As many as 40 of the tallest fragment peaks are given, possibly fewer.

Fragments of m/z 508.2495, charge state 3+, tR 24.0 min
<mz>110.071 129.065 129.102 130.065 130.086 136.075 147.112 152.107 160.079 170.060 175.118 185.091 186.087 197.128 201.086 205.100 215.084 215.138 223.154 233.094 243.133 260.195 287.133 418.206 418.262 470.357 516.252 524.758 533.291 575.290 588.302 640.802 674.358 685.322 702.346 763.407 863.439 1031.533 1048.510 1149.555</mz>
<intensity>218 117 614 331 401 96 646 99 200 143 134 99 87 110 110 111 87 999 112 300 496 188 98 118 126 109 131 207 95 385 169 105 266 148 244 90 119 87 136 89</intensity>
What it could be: {"LEMTGQSDKDSAIK": "99%"}
Mods: none
Observed mass: 1521.727 Da
Residues the ladder does not order: L1-E2, G5-Q6, S7-K9, S11-A12
Annotated peaks:
y1-18 129.102
y1-17 130.086
y1 147.112
int GQ 186.087
int MT-28 205.100
int MT-18 215.084
a2 215.138
int MT 233.094
b2 243.133
y2 260.195
int TGQ 287.133
y4 418.262
y10-17^2+ 516.252
y10^2+ 524.758
y5 533.291
y11^2+ 575.290
y12^2+ 640.802
y8 863.439
y10 1048.510
y11 1149.555

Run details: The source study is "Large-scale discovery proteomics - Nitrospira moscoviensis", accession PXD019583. The sample originates from Nitrospira moscoviensis. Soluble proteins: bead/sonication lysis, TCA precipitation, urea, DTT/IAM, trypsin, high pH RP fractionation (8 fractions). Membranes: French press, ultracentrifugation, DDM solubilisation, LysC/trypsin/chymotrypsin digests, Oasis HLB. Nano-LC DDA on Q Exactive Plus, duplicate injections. Sample details: run type: fraction series; strain: M-1; genome: NZ_CP011801.1; material: cells; medium: NOB mineral salts medium with nitrite; setting: membrane bioreactor, steady state; extract: soluble protein fraction, high pH reversed-phase fractionated; fraction: high pH fraction 8. Proteolysis was carried out with trypsin.